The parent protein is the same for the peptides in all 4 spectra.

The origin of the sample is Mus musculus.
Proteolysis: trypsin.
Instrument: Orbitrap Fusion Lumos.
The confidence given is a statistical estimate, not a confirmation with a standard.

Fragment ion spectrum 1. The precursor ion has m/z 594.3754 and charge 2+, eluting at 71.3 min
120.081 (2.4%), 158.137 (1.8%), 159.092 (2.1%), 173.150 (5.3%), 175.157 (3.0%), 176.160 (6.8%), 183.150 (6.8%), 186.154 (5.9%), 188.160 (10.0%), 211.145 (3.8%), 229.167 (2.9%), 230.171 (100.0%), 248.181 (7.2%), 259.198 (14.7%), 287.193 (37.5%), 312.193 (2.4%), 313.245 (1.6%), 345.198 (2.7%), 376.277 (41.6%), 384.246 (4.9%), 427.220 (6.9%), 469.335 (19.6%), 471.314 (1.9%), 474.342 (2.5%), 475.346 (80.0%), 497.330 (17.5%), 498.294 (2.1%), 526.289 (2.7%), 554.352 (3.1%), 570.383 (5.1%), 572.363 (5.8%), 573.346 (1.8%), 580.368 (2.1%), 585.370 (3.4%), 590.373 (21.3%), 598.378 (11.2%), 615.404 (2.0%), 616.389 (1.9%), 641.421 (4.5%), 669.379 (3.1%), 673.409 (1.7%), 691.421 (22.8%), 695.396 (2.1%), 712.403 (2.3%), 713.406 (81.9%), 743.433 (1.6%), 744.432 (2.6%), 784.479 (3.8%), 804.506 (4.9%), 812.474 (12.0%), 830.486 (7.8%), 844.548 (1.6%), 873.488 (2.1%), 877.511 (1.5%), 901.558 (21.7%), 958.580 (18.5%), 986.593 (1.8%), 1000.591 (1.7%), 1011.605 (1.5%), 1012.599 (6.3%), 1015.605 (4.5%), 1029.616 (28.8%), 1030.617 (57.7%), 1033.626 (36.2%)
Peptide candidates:
  [TMT6plex]-GPLTDVK[TMT6plex] (prob. 0.99)
Assigned peaks:
120.081 (2.4%) none, 158.137 (1.8%) none, 159.092 (2.1%) none, 173.150 (5.3%) none, 175.157 (3.0%) none, 176.160 (6.8%) none, 183.150 (6.8%) internal PL-CO, 186.154 (5.9%) none, 188.160 (10.0%) none, 211.145 (3.8%) internal PL, 229.167 (2.9%) none, 230.171 (100.0%) intact tag, 248.181 (7.2%) none, 259.198 (14.7%) a1, 287.193 (37.5%) b1, 312.193 (2.4%) internal PLT, 313.245 (1.6%) none, 345.198 (2.7%) none, 376.277 (41.6%) y1, 384.246 (4.9%) b2, 427.220 (6.9%) internal PLTD, 469.335 (19.6%) a3, 471.314 (1.9%) none, 474.342 (2.5%) none, 475.346 (80.0%) y2, 497.330 (17.5%) b3, 498.294 (2.1%) none, 526.289 (2.7%) internal PLTDV, 554.352 (3.1%) none, 570.383 (5.1%) a4, 572.363 (5.8%) y3-H2O, 573.346 (1.8%) y3-NH3, 580.368 (2.1%) b4-H2O, 585.370 (3.4%) prec-H2O++, 590.373 (21.3%) y3, 598.378 (11.2%) b4, 615.404 (2.0%) none, 616.389 (1.9%) none, 641.421 (4.5%) none, 669.379 (3.1%) none, 673.409 (1.7%) y4-H2O, 691.421 (22.8%) y4, 695.396 (2.1%) b5-H2O, 712.403 (2.3%) none, 713.406 (81.9%) b5, 743.433 (1.6%) none, 744.432 (2.6%) none, 784.479 (3.8%) a6, 804.506 (4.9%) y5, 812.474 (12.0%) b6, 830.486 (7.8%) none, 844.548 (1.6%) none, 873.488 (2.1%) none, 877.511 (1.5%) none, 901.558 (21.7%) y6, 958.580 (18.5%) none, 986.593 (1.8%) none, 1000.591 (1.7%) none, 1011.605 (1.5%) none, 1012.599 (6.3%) none, 1015.605 (4.5%) none, 1029.616 (28.8%) none, 1030.617 (57.7%) none, 1033.626 (36.2%) none

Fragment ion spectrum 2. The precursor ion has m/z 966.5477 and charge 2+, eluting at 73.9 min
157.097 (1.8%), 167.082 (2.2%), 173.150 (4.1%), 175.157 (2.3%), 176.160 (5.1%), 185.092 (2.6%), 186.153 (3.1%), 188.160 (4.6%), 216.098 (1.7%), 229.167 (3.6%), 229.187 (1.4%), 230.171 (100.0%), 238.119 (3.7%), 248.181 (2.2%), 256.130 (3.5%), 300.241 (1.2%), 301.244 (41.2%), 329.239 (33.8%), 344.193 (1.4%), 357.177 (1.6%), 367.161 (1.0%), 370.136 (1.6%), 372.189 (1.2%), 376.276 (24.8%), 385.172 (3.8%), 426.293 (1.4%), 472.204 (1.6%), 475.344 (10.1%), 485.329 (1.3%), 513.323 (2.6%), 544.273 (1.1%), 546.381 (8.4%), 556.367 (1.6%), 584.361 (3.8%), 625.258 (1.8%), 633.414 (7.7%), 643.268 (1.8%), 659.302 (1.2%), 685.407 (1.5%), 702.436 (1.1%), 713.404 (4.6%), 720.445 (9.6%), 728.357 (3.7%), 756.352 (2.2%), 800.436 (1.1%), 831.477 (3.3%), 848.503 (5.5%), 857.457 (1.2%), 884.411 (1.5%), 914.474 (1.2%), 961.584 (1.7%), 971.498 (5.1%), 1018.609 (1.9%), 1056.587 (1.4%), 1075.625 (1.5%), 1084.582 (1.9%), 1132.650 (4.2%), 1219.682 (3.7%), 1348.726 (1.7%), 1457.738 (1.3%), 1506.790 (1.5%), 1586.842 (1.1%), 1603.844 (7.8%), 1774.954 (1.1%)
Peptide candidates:
  [TMT6plex]-VPSAESGGGLQSSAVK[TMT6plex] (prob. 0.99)
Assigned peaks:
157.097 (1.8%) internal PS-CO, 167.082 (2.2%) internal PS-H2O, 173.150 (4.1%) none, 175.157 (2.3%) none, 176.160 (5.1%) none, 185.092 (2.6%) internal PS, 186.153 (3.1%) none, 188.160 (4.6%) none, 216.098 (1.7%) internal QS, 229.167 (3.6%) none, 229.187 (1.4%) none, 230.171 (100.0%) intact tag, 238.119 (3.7%) internal PSA-H2O, 248.181 (2.2%) none, 256.130 (3.5%) internal PSA, 300.241 (1.2%) none, 301.244 (41.2%) a1, 329.239 (33.8%) b1, 344.193 (1.4%) none, 357.177 (1.6%) none, 367.161 (1.0%) none, 370.136 (1.6%) none, 372.189 (1.2%) none, 376.276 (24.8%) y1, 385.172 (3.8%) internal PSAE, 426.293 (1.4%) b2, 472.204 (1.6%) internal PSAES, 475.344 (10.1%) y2, 485.329 (1.3%) a3, 513.323 (2.6%) b3, 544.273 (1.1%) none, 546.381 (8.4%) y3, 556.367 (1.6%) a4, 584.361 (3.8%) b4, 625.258 (1.8%) none, 633.414 (7.7%) y4, 643.268 (1.8%) none, 659.302 (1.2%) none, 685.407 (1.5%) a5, 702.436 (1.1%) y5-H2O, 713.404 (4.6%) b5, 720.445 (9.6%) y5, 728.357 (3.7%) none, 756.352 (2.2%) none, 800.436 (1.1%) b6, 831.477 (3.3%) y6-NH3, 848.503 (5.5%) y6, 857.457 (1.2%) b7, 884.411 (1.5%) none, 914.474 (1.2%) b8, 961.584 (1.7%) y7, 971.498 (5.1%) b9, 1018.609 (1.9%) y8, 1056.587 (1.4%) a10, 1075.625 (1.5%) y9, 1084.582 (1.9%) b10, 1132.650 (4.2%) y10, 1219.682 (3.7%) y11, 1348.726 (1.7%) y12, 1457.738 (1.3%) b14, 1506.790 (1.5%) y14, 1586.842 (1.1%) none, 1603.844 (7.8%) y15, 1774.954 (1.1%) none

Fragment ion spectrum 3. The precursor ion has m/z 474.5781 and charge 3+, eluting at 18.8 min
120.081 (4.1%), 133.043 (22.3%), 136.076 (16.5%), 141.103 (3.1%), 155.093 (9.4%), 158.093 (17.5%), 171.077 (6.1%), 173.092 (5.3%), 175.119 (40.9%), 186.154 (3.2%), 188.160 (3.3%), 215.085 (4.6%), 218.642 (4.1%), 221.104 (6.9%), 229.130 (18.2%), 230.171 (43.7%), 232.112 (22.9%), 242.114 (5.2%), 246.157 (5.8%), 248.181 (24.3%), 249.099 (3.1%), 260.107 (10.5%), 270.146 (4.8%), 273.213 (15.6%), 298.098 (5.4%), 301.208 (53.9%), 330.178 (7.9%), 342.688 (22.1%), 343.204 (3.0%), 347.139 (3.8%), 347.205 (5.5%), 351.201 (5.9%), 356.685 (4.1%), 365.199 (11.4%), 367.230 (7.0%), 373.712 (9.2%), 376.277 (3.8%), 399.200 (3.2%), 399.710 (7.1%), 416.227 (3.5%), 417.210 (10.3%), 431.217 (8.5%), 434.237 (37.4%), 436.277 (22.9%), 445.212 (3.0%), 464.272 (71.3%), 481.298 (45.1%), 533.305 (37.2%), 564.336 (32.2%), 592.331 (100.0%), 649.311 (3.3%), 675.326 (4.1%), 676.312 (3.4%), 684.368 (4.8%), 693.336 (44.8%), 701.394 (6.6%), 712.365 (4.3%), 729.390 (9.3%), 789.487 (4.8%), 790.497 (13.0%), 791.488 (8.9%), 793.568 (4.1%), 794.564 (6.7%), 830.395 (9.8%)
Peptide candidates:
  [TMT6plex]-AYQHC[Carbamidomethyl]VSTAR (prob. 0.99)
Assigned peaks:
120.081 (4.1%) none, 133.043 (22.3%) imm C(cam), 136.076 (16.5%) imm Y, 141.103 (3.1%) none, 155.093 (9.4%) none, 158.093 (17.5%) y1-NH3, 171.077 (6.1%) none, 173.092 (5.3%) internal TA, 175.119 (40.9%) y1, 186.154 (3.2%) none, 188.160 (3.3%) none, 215.085 (4.6%) none, 218.642 (4.1%) none, 221.104 (6.9%) none, 229.130 (18.2%) y2-NH3, 230.171 (43.7%) intact tag, 232.112 (22.9%) internal C[Carbamidomethyl]V-CO, 242.114 (5.2%) none, 246.157 (5.8%) y2, 248.181 (24.3%) none, 249.099 (3.1%) none, 260.107 (10.5%) internal C[Carbamidomethyl]V, 270.146 (4.8%) none, 273.213 (15.6%) a1, 298.098 (5.4%) internal HC[Carbamidomethyl], 301.208 (53.9%) b1, 330.178 (7.9%) y3-NH3, 342.688 (22.1%) none, 343.204 (3.0%) none, 347.139 (3.8%) internal C[Carbamidomethyl]VS, 347.205 (5.5%) y3, 351.201 (5.9%) none, 356.685 (4.1%) b4-NH3++, 365.199 (11.4%) b4++, 367.230 (7.0%) none, 373.712 (9.2%) none, 376.277 (3.8%) none, 399.200 (3.2%) none, 399.710 (7.1%) none, 416.227 (3.5%) y4-H2O, 417.210 (10.3%) y4-NH3, 431.217 (8.5%) none, 434.237 (37.4%) y4, 436.277 (22.9%) a2, 445.212 (3.0%) b5++, 464.272 (71.3%) b2, 481.298 (45.1%) none, 533.305 (37.2%) y5, 564.336 (32.2%) a3, 592.331 (100.0%) b3, 649.311 (3.3%) none, 675.326 (4.1%) y6-H2O, 676.312 (3.4%) y6-NH3, 684.368 (4.8%) none, 693.336 (44.8%) y6, 701.394 (6.6%) a4, 712.365 (4.3%) b4-NH3, 729.390 (9.3%) b4, 789.487 (4.8%) none, 790.497 (13.0%) none, 791.488 (8.9%) none, 793.568 (4.1%) none, 794.564 (6.7%) none, 830.395 (9.8%) y7

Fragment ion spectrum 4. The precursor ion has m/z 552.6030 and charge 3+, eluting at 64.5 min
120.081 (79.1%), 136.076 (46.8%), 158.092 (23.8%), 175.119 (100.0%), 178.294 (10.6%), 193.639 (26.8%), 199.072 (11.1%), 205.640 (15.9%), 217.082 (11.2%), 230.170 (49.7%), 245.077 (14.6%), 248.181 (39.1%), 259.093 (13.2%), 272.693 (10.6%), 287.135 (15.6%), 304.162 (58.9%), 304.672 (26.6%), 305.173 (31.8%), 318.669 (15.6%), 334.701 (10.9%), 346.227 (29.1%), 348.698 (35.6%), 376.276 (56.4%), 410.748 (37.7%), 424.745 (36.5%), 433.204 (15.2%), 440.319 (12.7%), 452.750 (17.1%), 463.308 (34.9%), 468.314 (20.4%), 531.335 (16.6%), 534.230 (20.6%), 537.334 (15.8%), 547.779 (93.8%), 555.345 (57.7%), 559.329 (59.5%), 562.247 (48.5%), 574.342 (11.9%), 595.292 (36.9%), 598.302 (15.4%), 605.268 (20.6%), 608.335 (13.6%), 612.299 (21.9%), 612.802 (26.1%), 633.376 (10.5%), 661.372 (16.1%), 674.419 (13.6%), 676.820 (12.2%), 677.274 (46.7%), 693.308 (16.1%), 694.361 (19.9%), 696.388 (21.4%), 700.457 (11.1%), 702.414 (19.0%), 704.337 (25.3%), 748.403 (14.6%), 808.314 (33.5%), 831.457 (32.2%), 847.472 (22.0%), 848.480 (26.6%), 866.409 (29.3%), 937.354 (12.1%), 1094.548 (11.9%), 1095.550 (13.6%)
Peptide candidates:
  [TMT6plex]-RVSFEMDEEER (prob. 0.99)
Assigned peaks:
120.081 (79.1%) imm F, 136.076 (46.8%) none, 158.092 (23.8%) y1-NH3, 175.119 (100.0%) y1, 178.294 (10.6%) none, 193.639 (26.8%) b1++, 199.072 (11.1%) none, 205.640 (15.9%) none, 217.082 (11.2%) internal DE-CO, 230.170 (49.7%) intact tag, 245.077 (14.6%) internal DE, 248.181 (39.1%) none, 259.093 (13.2%) internal EE, 272.693 (10.6%) none, 287.135 (15.6%) y2-NH3, 304.162 (58.9%) y2, 304.672 (26.6%) none, 305.173 (31.8%) none, 318.669 (15.6%) none, 334.701 (10.9%) none, 346.227 (29.1%) none, 348.698 (35.6%) none, 376.276 (56.4%) none, 410.748 (37.7%) none, 424.745 (36.5%) b5++, 433.204 (15.2%) y3, 440.319 (12.7%) none, 452.750 (17.1%) none, 463.308 (34.9%) none, 468.314 (20.4%) b2-NH3, 531.335 (16.6%) none, 534.230 (20.6%) none, 537.334 (15.8%) none, 547.779 (93.8%) b7++, 555.345 (57.7%) b3-NH3, 559.329 (59.5%) none, 562.247 (48.5%) y4, 574.342 (11.9%) none, 595.292 (36.9%) none, 598.302 (15.4%) none, 605.268 (20.6%) none, 608.335 (13.6%) none, 612.299 (21.9%) b8++, 612.802 (26.1%) b8++ iso1, 633.376 (10.5%) none, 661.372 (16.1%) none, 674.419 (13.6%) none, 676.820 (12.2%) b9++, 677.274 (46.7%) y5, 693.308 (16.1%) none, 694.361 (19.9%) none, 696.388 (21.4%) none, 700.457 (11.1%) none, 702.414 (19.0%) b4-NH3, 704.337 (25.3%) none, 748.403 (14.6%) none, 808.314 (33.5%) y6, 831.457 (32.2%) b5-NH3, 847.472 (22.0%) none, 848.480 (26.6%) b5, 866.409 (29.3%) none, 937.354 (12.1%) y7, 1094.548 (11.9%) b7, 1095.550 (13.6%) b7 iso1

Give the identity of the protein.
MICOS complex subunit Mic25 (Chchd6, Q91VN4).

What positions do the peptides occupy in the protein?
RVSFEMDEEER (11-21), GPLTDVK (100-106), VPSAESGGGLQSSAVK (107-122), AYQHCVSTAR (262-271).

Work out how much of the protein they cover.
Out of 273 residues, 44; that is 16%.